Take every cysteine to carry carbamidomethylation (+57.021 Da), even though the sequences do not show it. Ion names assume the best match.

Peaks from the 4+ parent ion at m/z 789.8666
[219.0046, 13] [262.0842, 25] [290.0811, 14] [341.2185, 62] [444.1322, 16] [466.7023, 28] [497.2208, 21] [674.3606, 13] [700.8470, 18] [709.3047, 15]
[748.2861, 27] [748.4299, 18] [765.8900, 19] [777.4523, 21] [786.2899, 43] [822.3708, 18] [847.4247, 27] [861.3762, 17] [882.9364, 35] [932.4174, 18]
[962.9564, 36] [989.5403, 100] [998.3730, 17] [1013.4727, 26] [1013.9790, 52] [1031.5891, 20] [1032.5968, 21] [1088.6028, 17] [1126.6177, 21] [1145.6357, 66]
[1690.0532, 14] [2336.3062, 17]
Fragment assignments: none made
Likeliest peptide: none found
Neutral mass: 3155.437 Da

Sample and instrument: Sample source (organism): Plasmodium berghei anka. Conditions of this sample: strain: ANKA; extract: immunoprecipitation (on-bead digest). Instrument | Q Exactive HF.